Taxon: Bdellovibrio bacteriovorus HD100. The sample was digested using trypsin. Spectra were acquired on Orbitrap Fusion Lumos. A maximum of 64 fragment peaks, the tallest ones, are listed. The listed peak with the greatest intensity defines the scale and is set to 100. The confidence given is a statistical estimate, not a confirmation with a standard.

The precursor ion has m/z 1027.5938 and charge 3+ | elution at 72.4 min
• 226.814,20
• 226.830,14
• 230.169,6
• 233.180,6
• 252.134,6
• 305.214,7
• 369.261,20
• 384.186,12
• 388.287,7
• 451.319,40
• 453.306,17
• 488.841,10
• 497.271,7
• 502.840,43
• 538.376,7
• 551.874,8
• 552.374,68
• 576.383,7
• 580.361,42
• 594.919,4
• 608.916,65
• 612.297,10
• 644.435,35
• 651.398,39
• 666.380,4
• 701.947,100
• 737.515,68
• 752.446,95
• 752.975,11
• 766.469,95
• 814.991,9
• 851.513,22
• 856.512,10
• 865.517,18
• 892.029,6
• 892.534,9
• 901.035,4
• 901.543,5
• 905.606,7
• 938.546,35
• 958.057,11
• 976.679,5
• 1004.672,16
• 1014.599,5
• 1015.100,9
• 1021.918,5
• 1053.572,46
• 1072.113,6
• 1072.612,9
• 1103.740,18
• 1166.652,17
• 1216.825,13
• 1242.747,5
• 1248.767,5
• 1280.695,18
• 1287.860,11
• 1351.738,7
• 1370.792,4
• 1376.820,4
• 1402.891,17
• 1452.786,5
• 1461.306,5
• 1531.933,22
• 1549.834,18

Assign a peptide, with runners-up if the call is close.
1. (tmtpro)-K(tmtpro)PAVVLADEPTANLDSVTAEK(tmtpro) [99%]

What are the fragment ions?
{"tag ion": 305.214, "b1++": 369.261, "int. PTAN": 384.186, "y1": 451.319, "b3++": 453.306, "int. PTANL": 497.271, "b4++": 502.840, "b5++": 552.374, "y2": 580.361, "b6++": 608.916, "int. PTANLD": 612.297, "b7++": 644.435, "y3": 651.398, "b8++": 701.947, "b1": 737.515, "y4": 752.446, "b9++": 766.469, "b10++": 814.991, "y5": 851.513, "b11-H2O++": 856.512, "b11++": 865.517, "b12-H2O++": 892.029, "b12-H2O++ 13C": 892.534, "b12++": 901.035, "b12++ 13C": 901.543, "b3": 905.606, "y6": 938.546, "b13++": 958.057, "a4": 976.679, "b4": 1004.672, "b14++": 1014.599, "b14++ 13C": 1015.100, "prec-NH3+++": 1021.918, "y7": 1053.572, "b15++": 1072.113, "b15++ 13C": 1072.612, "b5": 1103.740, "y8": 1166.652, "b6": 1216.825, "y9": 1280.695, "b7": 1287.860, "y10": 1351.738, "b8": 1402.891, "y11": 1452.786, "b9": 1531.933, "y12": 1549.834}

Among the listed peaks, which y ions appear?
y1, y2, y3, y4, y5, y6, y7, y8, y9, y10, y11 and y12.

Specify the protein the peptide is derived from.
ABC transporter, ATP-binding protein (lolD2, Q6MIJ0), residues 162 to 182.

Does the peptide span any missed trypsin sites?
None were missed.